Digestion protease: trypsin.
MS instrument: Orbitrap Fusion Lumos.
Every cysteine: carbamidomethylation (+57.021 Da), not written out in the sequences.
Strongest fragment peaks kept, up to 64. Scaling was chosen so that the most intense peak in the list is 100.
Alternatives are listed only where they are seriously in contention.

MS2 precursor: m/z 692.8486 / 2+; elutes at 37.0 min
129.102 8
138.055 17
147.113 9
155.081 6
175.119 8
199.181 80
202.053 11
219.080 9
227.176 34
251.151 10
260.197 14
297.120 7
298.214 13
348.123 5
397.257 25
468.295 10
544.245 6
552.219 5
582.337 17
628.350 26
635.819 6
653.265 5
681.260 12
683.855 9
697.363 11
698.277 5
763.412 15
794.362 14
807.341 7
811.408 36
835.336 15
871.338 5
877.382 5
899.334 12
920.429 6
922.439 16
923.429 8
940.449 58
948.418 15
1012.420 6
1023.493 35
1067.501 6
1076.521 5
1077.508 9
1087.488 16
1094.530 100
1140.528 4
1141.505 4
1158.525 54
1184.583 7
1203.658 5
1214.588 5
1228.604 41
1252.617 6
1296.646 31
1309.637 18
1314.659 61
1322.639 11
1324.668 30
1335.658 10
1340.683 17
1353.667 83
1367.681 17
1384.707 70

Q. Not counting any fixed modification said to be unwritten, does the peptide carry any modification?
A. Yes, the following: oxidation on M4.

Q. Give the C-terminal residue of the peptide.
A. Lysine, i.e. K.

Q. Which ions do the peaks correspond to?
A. 1094.53 y10-CH4SO+, 199.18 a2+, 940.45 y8+, 1158.53 y10+, 811.41 y7+, 1023.49 y9-CH4SO+, 227.18 b2+, 397.26 y3+, 582.34 y5+, 922.44 y8-H2O+, 1087.49 y9+, 260.20 y2+, 298.21 b3+, 697.36 y6+, 468.30 y4+, 147.11 y1+, 923.43 y8-NH3+, 129.10 y1-H2O+, 544.25 y9++, 348.12 internal AM(+15.99)E, 1141.51 y10-NH3+

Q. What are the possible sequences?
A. LIAM(+15.99)ENDNAHLK 99%